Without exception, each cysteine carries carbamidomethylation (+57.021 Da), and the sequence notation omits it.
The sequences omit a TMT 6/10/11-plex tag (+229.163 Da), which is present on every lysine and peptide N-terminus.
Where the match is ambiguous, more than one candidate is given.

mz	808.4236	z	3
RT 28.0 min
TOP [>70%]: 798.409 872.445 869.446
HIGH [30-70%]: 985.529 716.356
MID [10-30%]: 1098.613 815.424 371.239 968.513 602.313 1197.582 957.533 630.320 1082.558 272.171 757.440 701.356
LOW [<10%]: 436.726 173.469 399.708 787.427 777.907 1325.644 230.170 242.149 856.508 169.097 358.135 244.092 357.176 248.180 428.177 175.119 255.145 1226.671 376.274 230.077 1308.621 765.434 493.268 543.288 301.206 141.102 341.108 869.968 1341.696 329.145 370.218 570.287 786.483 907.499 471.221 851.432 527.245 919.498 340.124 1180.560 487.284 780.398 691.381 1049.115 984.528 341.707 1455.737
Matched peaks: int. AP-CO = 141.102, int. AP = 169.097, y1 = 175.119, int. DN = 230.077, tag ion = 230.170, int. LQ = 242.149, int. QD = 244.092, y2-NH3 = 255.145, y2 = 272.171, b1 = 301.206, int. DNV = 329.145, int. LQD = 357.176, int. QDN = 358.135, y3 = 371.239, y8^2 = 399.708, int. PASGD = 428.177, int. LQDN = 471.221, b2 = 487.284, int. PASGDV = 527.245, y5 = 543.288, b3 = 602.313, y6 = 630.320, y7 = 701.356, b4 = 716.356, y8-H2O = 780.398, a5 = 787.427, y8 = 798.409, b5 = 815.424, y9-H2O = 851.432, y9 = 869.446, b6 = 872.445, a7 = 957.533, y10 = 968.513, b7 = 985.529, y11 = 1082.558, b8 = 1098.613, y12-NH3 = 1180.560, y12 = 1197.582, b9 = 1226.671, y13-NH3 = 1308.621, y13 = 1325.644, b10 = 1341.696, b11 = 1455.737
Rank 1: AWDNVGLLQDNVAPASGDVPR
P(correct): 0.99
Not ruled out: none close
PTMs: only the fixed ones | Elemental formula: C103[13C]4H168N29[15N]O34 | Intensity explained: 87% | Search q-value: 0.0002 | Protein match: Putative NGG1 interacting factor (CTHT_0016940, G0S2E4) | Residues: 29-49 | Precursor neutral mass: 2422.249 Da | Stretches of unproven order: G17-D18

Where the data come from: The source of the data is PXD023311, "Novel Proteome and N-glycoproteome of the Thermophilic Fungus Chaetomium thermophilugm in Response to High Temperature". The sample is from Thermochaetoides thermophila. Recorded for this sample: strain: CGMCC 3.17990; material: mycelium; medium: CCM medium; time: 3 days growth; temperature: 30, 50 and 55 °C mixed in one TMT set; fraction: 15. The digest was prepared with trypsin. Fragmentation by HCD; spectra measured on Q Exactive Plus.